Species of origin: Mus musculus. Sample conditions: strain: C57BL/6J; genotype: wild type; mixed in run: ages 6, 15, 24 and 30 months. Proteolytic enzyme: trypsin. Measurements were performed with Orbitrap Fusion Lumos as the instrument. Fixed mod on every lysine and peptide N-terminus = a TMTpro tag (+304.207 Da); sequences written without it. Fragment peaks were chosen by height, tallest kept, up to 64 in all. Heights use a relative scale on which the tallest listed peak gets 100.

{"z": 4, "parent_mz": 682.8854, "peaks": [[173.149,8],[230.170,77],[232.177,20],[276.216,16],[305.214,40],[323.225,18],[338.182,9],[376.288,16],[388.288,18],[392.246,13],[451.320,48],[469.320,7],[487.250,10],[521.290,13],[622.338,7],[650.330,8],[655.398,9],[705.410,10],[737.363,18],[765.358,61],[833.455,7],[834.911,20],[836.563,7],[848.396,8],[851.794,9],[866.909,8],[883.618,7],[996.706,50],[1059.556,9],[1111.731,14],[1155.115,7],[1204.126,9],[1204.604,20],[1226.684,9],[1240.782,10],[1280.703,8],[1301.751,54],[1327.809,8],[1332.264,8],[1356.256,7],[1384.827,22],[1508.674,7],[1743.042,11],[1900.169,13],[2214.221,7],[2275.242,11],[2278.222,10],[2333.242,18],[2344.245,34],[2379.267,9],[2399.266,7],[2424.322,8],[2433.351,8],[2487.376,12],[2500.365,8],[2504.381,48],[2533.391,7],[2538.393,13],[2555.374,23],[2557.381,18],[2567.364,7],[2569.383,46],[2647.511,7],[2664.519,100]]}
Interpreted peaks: 451.320 -> y1 +K; 883.618 -> y2 +K; 996.706 -> y3 +L; 1111.731 -> y4 +D; 1240.782 -> y5 +E; 1327.809 -> y6 +S; 1384.827 -> y7 +G; 655.398 -> y9+++ +M(ox)K; 392.246 -> b1 +S; 521.290 -> b2 +E; 650.330 -> b3 +E; 765.358 -> b4 +D; 866.909 -> b10++; 2278.222 -> b12 +LK; 1900.169 -> y9-CH4SO; 848.396 -> b5-CH4SO; 1280.703 -> b6-CH4SO; 622.338 -> a3; 737.363 -> a4; 305.214 -> intact tag
Sequence: SEEDM(ox)KGSEDLKK [firm]
Modified residues: oxidation on M5
Formula: C92[13C]28H202N20[15N]8O39S
Matched intensity: 32%
Protein: Myoglobin (Mb, P04247)
Protein positions: 52-64
Species: Mus musculus
Observed mass: 2727.512 Da